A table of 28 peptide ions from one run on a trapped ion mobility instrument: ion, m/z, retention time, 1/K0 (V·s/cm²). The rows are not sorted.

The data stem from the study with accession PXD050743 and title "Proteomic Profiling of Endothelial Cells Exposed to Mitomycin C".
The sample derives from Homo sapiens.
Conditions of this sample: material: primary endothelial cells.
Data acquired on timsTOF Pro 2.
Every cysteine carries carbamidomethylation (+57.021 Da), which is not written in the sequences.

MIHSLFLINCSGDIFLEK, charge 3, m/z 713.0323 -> 1/K0 0.897, RT 57.2 min
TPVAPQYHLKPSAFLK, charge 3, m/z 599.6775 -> 1/K0 0.907, RT 30.1 min
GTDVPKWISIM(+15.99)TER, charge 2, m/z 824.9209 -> 1/K0 1.062, RT 39.6 min
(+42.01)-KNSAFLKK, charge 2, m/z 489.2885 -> 1/K0 0.821, RT 20.8 min
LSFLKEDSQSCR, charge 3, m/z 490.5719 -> 1/K0 0.751, RT 18.3 min
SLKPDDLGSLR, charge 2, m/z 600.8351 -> 1/K0 0.916, RT 20.9 min
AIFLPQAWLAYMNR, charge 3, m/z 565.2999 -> 1/K0 0.846, RT 61.7 min
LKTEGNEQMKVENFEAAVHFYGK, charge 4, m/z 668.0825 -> 1/K0 0.937, RT 35.1 min
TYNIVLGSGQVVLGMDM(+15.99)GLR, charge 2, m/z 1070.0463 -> 1/K0 1.251, RT 55.6 min
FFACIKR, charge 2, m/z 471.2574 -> 1/K0 0.832, RT 17.1 min
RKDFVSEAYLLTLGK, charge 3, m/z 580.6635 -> 1/K0 0.853, RT 40.8 min
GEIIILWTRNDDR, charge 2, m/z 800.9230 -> 1/K0 1.058, RT 60.9 min
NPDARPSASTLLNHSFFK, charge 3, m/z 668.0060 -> 1/K0 0.939, RT 34.6 min
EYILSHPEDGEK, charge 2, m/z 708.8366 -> 1/K0 0.970, RT 13.9 min
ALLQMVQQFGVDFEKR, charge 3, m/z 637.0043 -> 1/K0 0.878, RT 57.5 min
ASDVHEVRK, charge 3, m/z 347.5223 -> 1/K0 0.657, RT 2.7 min
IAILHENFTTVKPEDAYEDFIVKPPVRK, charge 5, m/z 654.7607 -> 1/K0 0.893, RT 47.1 min
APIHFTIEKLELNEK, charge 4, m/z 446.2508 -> 1/K0 0.779, RT 36.4 min
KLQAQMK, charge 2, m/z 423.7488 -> 1/K0 0.771, RT 6.5 min
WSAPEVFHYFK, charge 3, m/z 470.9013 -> 1/K0 0.807, RT 46.1 min
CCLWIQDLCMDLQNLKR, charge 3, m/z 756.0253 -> 1/K0 0.951, RT 59.1 min
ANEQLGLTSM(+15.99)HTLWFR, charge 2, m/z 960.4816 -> 1/K0 1.160, RT 41.6 min
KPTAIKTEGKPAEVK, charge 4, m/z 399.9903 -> 1/K0 0.781, RT 6.8 min
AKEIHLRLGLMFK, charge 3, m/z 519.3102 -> 1/K0 0.836, RT 45.8 min
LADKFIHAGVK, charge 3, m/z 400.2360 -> 1/K0 0.724, RT 15.4 min
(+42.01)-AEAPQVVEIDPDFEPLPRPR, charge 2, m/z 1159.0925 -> 1/K0 1.286, RT 53.1 min
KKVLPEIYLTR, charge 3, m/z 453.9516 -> 1/K0 0.791, RT 24.3 min
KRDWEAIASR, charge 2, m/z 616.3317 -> 1/K0 0.908, RT 12.1 min